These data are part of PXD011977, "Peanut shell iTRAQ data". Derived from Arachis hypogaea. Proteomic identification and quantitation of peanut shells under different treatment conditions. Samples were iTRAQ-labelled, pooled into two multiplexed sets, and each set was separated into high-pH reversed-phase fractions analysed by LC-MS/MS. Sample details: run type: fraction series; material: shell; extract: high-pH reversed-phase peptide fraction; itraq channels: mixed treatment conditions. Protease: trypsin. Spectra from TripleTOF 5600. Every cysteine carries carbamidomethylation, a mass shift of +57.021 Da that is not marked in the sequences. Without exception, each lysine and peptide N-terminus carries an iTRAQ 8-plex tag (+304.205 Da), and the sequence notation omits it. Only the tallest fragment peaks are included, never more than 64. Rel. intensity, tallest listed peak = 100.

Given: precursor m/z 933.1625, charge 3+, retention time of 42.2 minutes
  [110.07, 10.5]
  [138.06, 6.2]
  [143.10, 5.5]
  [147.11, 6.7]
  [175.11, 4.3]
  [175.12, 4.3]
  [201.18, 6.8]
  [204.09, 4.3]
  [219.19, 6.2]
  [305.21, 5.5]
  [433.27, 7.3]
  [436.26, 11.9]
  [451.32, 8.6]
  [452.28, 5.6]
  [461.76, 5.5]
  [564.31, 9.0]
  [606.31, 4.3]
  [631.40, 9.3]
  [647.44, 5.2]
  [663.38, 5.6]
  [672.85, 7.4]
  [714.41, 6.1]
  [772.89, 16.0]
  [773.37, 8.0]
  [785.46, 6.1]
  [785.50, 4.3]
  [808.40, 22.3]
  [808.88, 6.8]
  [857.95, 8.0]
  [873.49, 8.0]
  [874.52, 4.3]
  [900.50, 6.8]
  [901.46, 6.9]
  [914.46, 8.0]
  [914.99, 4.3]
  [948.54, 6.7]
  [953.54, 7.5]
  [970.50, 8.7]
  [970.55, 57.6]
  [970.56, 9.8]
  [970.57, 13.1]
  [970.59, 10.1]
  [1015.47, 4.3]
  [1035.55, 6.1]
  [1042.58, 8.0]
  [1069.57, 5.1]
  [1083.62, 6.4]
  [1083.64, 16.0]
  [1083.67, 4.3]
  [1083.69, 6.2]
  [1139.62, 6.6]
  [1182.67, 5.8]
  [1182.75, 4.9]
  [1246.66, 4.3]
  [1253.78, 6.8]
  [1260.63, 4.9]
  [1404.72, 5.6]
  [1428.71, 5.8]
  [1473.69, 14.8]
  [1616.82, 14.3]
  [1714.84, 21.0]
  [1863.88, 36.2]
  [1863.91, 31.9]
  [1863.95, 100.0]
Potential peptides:
1. QVVWMSHGDEAAVLPPGFQVVAR (confidence 99%)
Mods: only the fixed ones
Molecular formula: C120[13C]7H197N34[15N]O34S
Explained intensity: 32%
Bonds covered: 11 of 22
Precursor neutral mass: 2796.466 Da
Order not shown by the fragments: W4-M5, H7-D9, P16-R23
Fragment ions: 110.07 -> Imm-H; 305.21 -> whole tag; 433.27 -> b1; 606.31 -> b8-H2O++; 631.40 -> b3; 672.85 -> b9++; 772.89 -> b11++; 808.40 -> b12++; 873.49 -> y8; 914.46 -> b14++; 948.54 -> b5; 970.55 -> y9; 1035.55 -> b6; 1083.62 -> y10; 1182.67 -> y11; 1473.69 -> b10; 1714.84 -> b13